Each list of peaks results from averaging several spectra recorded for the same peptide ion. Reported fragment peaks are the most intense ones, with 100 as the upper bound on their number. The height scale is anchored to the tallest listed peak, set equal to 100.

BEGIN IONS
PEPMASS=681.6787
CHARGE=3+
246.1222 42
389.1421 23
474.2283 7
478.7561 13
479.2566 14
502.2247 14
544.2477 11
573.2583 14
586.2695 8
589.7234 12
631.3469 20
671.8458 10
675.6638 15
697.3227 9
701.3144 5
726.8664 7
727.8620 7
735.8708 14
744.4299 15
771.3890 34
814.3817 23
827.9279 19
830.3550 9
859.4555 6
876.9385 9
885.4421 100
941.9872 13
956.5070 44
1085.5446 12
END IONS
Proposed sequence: C[+57.0215]IDLAQEKEPDIWNAIK 99%
Mods: carbamidomethylation on C1; Monoisotopic mass: 2042.0143 Da; Cleavages seen: 12 of 16; Species: Zea mays; Order not fixed by the main ion series: W13-K17
Identified fragments: 885.44 is y15^2+, 956.51 is y8, 246.12 is a2, 771.39 is y13^2+, 389.14 is b3, 631.35 is y5, 827.93 is y14^2+, 744.43 is y6, 675.66 is precursor-H2O^3+, 479.26 is y8^2+ isotope, 735.87 is y12^2+, 573.26 is b5, 502.22 is b4, 941.99 is y16^2+, 478.76 is y8^2+, 1085.54 is y9, 544.25 is b9^2+, 671.85 is y11^2+, 830.36 is b7, 697.32 is int. PDIWNA, 876.94 is y15-NH3^2+, 474.23 is a4, 726.87 is y12-H2O^2+, 859.46 is y7, 701.31 is b6

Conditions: Sample organism: Zea mays. Fragmentation mode: CID.